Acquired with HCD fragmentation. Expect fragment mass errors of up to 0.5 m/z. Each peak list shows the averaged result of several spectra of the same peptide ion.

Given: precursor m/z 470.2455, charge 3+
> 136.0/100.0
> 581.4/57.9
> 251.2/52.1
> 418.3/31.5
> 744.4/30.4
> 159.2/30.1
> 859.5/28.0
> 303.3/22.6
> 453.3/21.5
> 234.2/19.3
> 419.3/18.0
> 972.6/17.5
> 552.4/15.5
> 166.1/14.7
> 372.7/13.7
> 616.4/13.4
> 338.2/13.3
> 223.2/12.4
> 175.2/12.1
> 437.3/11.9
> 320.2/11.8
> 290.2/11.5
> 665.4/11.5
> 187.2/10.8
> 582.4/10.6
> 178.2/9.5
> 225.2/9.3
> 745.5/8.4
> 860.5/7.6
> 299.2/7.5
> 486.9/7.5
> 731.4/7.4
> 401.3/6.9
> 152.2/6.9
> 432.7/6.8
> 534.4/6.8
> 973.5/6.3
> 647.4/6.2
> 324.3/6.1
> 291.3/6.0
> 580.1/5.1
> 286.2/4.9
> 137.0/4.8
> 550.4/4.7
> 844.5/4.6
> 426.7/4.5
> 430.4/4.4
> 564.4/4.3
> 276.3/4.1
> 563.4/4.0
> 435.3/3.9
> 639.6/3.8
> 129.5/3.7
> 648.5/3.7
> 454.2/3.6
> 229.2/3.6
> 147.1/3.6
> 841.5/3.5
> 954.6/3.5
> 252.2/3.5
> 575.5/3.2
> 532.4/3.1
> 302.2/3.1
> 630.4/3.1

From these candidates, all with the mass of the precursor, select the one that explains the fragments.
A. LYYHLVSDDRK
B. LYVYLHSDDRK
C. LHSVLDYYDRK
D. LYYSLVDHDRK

C: LHSVLDYYDRK. Number of matched b and y ions: 5 for A, 6 for B, 19 for C and 5 for D.

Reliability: almost certain
Fragment assignments:
- imm(Y), 136.0
- y1, 147.1
- y2^2, 152.2
- a2, 223.2
- b2-17, 234.2
- b2, 251.2
- y2-17, 286.2
- y2, 303.3
- b3-18, 320.2
- b3, 338.2
- y5^2, 372.7
- y3-17, 401.3
- y3, 418.3
- y6^2, 430.4
- b4, 437.3
- y7^2, 486.9
- b5, 550.4
- y4-18, 563.4
- y4-17, 564.4
- y9^2, 580.1
- y4, 581.4
- y4 iso1, 582.4
- b6-18, 647.4
- b6, 665.4
- y5, 744.4
- y5 iso1, 745.5
- y6-18, 841.5
- y6, 859.5
- y6 iso1, 860.5
- y7-18, 954.6
- y7, 972.6